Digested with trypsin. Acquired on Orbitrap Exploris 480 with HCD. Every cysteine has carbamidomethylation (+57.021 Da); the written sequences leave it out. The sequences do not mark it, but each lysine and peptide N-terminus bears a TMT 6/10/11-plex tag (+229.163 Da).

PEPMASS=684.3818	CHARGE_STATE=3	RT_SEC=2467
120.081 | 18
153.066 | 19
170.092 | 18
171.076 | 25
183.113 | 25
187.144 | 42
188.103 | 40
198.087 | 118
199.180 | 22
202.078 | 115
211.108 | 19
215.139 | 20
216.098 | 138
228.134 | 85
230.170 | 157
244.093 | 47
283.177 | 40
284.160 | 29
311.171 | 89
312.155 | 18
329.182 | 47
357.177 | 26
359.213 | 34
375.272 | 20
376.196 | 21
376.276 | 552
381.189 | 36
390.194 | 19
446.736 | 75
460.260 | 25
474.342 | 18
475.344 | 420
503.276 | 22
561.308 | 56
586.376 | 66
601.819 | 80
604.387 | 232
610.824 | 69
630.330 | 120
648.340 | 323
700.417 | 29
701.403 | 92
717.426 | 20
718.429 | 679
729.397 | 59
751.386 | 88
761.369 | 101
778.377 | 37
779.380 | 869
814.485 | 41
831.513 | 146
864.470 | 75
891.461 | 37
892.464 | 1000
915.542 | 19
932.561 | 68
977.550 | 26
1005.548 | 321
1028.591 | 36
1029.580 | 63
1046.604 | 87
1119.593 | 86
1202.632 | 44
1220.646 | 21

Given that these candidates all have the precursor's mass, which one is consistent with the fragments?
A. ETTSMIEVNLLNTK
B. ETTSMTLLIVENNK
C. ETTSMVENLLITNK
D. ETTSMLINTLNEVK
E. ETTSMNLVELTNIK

D. Matched b and y ions: 7 for A, 7 for B, 6 for C, 16 for D and 6 for E.

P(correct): 90%
Peak identities:
| m/z | ion |
|---|---|
| 376.276 | y1 |
| 475.344 | y2 |
| 604.387 | y3 |
| 718.429 | y4 |
| 831.513 | y5 |
| 932.561 | y6 |
| 1046.604 | y7 |
| 359.213 | b1 |
| 460.260 | b2 |
| 561.308 | b3 |
| 648.340 | b4 |
| 779.380 | b5 |
| 892.464 | b6 |
| 1005.548 | b7 |
| 1119.593 | b8 |
| 1220.646 | b9 |
| 586.376 | y3-H2O |
| 700.417 | y4-H2O |
| 701.403 | y4-NH3 |
| 814.485 | y5-NH3 |
| 915.542 | y6-NH3 |
| 1028.591 | y7-H2O |
| 1029.580 | y7-NH3 |
| 630.330 | b4-H2O |
| 761.369 | b5-H2O |
| 1202.632 | b9-H2O |
| 751.386 | a5 |
| 864.470 | a6 |
| 977.550 | a7 |
| 187.144 | internal TL-CO |
| 188.103 | internal NT-CO |
| 198.087 | internal NT-H2O |
| 215.139 | internal TL |
| 216.098 | internal NT |
| 228.134 | internal IN |
| 244.093 | internal NE |
| 311.171 | internal INT-H2O |
| 329.182 | internal INT |
| 357.177 | internal LNE |
| 230.170 | tag ion |